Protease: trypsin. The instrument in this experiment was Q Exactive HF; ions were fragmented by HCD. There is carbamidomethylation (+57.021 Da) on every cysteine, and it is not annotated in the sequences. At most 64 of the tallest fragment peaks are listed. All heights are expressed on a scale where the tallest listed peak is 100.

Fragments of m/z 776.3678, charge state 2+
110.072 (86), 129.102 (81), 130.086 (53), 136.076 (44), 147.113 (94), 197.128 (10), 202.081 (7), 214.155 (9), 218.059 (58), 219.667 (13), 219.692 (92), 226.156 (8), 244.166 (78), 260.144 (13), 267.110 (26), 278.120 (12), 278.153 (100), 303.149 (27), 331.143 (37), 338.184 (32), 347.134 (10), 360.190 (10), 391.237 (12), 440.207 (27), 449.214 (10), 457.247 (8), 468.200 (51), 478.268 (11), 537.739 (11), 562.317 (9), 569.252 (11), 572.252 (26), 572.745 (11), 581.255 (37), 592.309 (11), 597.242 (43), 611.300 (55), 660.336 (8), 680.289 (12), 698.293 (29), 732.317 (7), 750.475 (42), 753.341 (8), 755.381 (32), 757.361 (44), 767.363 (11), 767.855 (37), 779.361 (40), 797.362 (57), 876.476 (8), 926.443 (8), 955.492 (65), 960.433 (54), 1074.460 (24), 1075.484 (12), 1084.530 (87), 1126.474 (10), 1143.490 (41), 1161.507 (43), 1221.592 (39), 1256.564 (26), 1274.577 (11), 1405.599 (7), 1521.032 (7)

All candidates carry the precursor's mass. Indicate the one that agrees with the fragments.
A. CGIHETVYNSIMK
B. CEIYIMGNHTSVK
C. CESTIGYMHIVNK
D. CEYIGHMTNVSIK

A: CGIHETVYNSIMK.

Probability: 99%
Fragment annotation:
y1 147.113
y2 278.153
y3 391.237
y4 478.268
y5 592.309
y6 755.381
y8 955.492
y9 1084.530
y10 1221.592
y10^2+ 611.300
b2 218.059
b3 331.143
b4 468.200
b5 597.242
b6 698.293
b7 797.362
b8 960.433
b9 1074.460
b9^2+ 537.739
b10 1161.507
b10^2+ 581.255
b11 1274.577
b12 1405.599
y1-H2O 129.102
y1-NH3 130.086
y2-H2O 260.144
b6-H2O 680.289
b7-H2O 779.361
b10-H2O 1143.490
b10-H2O^2+ 572.252
b10-NH3^2+ 572.745
b11-H2O 1256.564
a3 303.149
a4 440.207
a5 569.252
precursor-H2O^2+ 767.363
precursor-NH3^2+ 767.855
internal NS 202.081
internal HE 267.110
immonium H 110.072
immonium Y 136.076